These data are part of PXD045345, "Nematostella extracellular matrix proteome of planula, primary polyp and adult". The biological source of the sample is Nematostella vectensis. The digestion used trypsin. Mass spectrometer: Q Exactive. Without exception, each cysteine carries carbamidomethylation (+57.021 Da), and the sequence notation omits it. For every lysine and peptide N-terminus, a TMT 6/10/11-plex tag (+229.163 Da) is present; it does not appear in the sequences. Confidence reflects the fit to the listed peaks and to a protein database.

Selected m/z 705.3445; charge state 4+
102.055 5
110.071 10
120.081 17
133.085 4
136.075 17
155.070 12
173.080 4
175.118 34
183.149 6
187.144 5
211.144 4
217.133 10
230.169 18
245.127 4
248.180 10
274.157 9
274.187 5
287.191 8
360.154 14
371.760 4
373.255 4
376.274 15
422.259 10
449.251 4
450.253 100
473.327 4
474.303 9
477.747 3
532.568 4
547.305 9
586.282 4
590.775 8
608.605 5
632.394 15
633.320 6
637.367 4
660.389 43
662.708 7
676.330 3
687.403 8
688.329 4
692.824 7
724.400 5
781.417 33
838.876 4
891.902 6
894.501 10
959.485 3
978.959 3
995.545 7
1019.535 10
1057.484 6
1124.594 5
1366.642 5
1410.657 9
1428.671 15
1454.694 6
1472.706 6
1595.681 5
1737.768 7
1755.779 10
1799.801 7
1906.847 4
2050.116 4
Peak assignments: none
Peptide candidates: unknown
Measured neutral mass: 2817.349 Da